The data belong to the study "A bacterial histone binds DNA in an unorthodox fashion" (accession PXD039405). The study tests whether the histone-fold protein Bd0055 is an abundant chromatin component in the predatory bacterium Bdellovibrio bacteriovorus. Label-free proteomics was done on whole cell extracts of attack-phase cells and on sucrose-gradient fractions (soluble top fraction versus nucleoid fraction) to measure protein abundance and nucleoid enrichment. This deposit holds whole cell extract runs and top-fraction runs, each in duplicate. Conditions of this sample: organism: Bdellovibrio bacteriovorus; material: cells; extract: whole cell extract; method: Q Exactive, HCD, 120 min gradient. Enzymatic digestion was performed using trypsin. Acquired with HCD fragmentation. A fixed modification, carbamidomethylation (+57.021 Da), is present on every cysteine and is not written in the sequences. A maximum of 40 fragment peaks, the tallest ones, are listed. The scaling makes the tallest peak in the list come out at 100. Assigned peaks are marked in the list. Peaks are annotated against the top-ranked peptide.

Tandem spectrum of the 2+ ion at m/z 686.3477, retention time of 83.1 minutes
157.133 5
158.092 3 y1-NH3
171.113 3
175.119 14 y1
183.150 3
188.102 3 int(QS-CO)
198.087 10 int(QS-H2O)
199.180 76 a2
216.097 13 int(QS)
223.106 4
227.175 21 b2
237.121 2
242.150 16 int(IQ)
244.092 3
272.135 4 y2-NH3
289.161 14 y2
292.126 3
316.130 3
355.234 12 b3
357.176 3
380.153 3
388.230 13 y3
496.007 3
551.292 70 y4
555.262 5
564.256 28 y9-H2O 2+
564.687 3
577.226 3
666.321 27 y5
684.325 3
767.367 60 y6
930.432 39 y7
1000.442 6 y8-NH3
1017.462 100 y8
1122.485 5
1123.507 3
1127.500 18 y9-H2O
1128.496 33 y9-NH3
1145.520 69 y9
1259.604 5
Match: IIQSYTDYVNR
Conf.: very high, 99%
Monoisotopic mass: 1370.6830 Da
Precursor error: -1.6 ppm
Intensity explained: 91%
From protein: Capsular polysaccharide synthesis enzyme Cap5G (capG, Q6MME0)